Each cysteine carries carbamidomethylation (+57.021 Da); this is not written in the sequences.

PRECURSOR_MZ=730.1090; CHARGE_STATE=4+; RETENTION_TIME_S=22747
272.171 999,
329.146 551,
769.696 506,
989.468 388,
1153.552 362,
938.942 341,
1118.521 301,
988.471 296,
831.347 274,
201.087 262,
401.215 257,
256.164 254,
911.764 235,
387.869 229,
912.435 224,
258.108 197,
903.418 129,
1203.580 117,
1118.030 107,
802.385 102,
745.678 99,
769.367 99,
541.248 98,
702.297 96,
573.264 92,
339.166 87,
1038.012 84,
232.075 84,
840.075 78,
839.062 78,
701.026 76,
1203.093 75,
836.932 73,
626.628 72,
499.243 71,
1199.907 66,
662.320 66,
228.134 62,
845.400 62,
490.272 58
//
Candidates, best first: {"AIAEQVACVVAPNRDIEHIEEGDEPR": "high, 99%"}
Modified residues: only the fixed ones; Elemental formula: C122H197N37O44S; Precursor mass error: +1.1 ppm; Intensity explained: 68%; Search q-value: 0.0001; Source protein: HP domain-containing protein (TRIADDRAFT_54421, B3RRZ6); Position in protein: 590-615; Neutral mass: 2916.407 Da
Peak labels: {"internal-AE": 201.087, "internal-QV": 228.134, "internal-AC": 232.075, "b3": 256.164, "internal-EQ": 258.108, "y2": 272.171, "internal-AEQ": 329.146, "y3": 401.215, "y9^2+": 541.248, "y5": 573.264, "y11^2+": 662.320, "y6": 702.297, "y19^3+": 745.678, "y20^3+": 769.367, "y21^3+": 802.385, "y7": 831.347, "y15^2+": 903.418, "y24^3+": 911.764, "y16^2+": 938.942, "y17^2+": 988.471, "y18^2+": 1038.012, "y19^2+": 1118.030, "y20^2+": 1153.552, "y21^2+": 1203.093}

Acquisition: The biological material was derived from Trichoplax sp. H2. The sample: material: whole animals. Digestion protease: trypsin. The instrument in this experiment was Q Exactive; ions were fragmented by HCD.